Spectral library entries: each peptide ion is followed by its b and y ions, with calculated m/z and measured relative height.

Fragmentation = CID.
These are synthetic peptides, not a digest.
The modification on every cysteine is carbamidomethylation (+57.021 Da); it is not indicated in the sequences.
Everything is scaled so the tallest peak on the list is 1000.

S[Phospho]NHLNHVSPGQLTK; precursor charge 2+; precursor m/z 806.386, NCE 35
[248.160,60] (y2)
[361.245,100] (y3)
[419.107,70] (b3)
[489.303,30] (y4)
[532.192,110] (b4)
[533.727,30] (b9²⁺)
[546.325,50] (y5)
[597.336,30] (y11²⁺)
[626.267,120] (b11²⁺)
[643.377,920] (y6)
[646.234,130] (b5)
[665.865,680] (y12²⁺)
[682.809,60] (b12²⁺)
[722.886,650] (y13²⁺)
[730.409,1000] (y7)
[733.333,210] (b13²⁺)
[783.293,90] (b6)
[829.478,240] (y8)
[882.362,340] (b7)
[966.537,250] (y9)
[969.394,220] (b8)
[1066.447,20] (b9)
[1080.580,280] (y10)
[1123.468,20] (b10)
[1193.664,210] (y11)
[1251.527,40] (b11)
[1364.611,50] (b12)

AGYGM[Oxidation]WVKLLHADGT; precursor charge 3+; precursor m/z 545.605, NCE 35
[292.114,40] (y3)
[307.151,20] (y6²⁺)
[349.151,30] (b4)
[363.151,20] (y4)
[427.740,50] (y8²⁺)
[455.218,10] (b8²⁺)
[477.274,20] (y9²⁺)
[500.210,110] (y5)
[511.760,20] (b9²⁺)
[568.302,10] (b10²⁺)
[570.314,30] (y10²⁺)
[613.294,40] (y6)
[636.832,50] (b11²⁺)
[643.832,50] (y11²⁺)
[672.350,730] (b12²⁺)
[682.265,10] (b6)
[726.378,40] (y7)
[729.864,120] (b13²⁺)
[753.874,1000] (y13²⁺)
[758.374,280] (b14²⁺)
[781.334,150] (b7)
[782.385,640] (y14²⁺)
[854.473,10] (y8)

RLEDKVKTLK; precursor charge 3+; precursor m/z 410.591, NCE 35
[147.113,143] (y1)
[260.197,36] (y2)
[270.192,71] (b2)
[294.708,143] (y5²⁺)
[358.755,786] (y6²⁺)
[361.245,179] (y3)
[371.216,322] (b6²⁺)
[399.235,1000] (b3)
[416.269,71] (y7²⁺)
[435.264,250] (b7²⁺)
[485.788,71] (b8²⁺)
[489.340,322] (y4)
[514.262,1000] (b4)
[542.330,929] (b9²⁺)
[588.408,322] (y5)
[642.357,214] (b5)
[741.425,71] (b6)